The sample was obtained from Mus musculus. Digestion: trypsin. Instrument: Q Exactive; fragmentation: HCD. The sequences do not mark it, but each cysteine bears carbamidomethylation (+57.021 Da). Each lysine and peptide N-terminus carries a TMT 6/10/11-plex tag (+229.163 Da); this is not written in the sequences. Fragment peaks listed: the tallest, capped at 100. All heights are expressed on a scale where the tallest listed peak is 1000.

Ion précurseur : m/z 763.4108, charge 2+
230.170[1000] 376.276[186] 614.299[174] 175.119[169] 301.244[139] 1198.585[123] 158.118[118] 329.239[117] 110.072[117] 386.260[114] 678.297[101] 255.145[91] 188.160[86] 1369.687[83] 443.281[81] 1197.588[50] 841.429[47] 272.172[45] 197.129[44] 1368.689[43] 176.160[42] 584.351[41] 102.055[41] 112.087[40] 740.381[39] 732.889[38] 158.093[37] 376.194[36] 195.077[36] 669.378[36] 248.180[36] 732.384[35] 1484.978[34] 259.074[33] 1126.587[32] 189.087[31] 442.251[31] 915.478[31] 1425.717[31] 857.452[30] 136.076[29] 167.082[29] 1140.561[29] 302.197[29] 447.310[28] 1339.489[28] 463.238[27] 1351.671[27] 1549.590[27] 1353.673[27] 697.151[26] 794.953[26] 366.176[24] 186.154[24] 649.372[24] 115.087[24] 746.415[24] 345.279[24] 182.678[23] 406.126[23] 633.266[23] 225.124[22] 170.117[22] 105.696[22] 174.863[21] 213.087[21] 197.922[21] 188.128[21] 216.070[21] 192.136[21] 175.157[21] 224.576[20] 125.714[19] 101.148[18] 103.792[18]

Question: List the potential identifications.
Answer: VGGPEGSEALQPR (99%)

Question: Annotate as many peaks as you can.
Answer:
| m/z | ion |
|---|---|
| 102.055 | imm. E |
| 112.087 | imm. R-NH3 |
| 158.093 | y1-NH3 |
| 175.119 | y1 |
| 230.170 | cleaved tag |
| 255.145 | y2-NH3 |
| 272.172 | y2 |
| 301.244 | a1 |
| 329.239 | b1 |
| 386.260 | b2 |
| 443.281 | b3 |
| 584.351 | y5 |
| 669.378 | b5 |
| 857.452 | y8 |
| 1126.587 | b10 |
| 1140.561 | y11 |
| 1197.588 | y12 |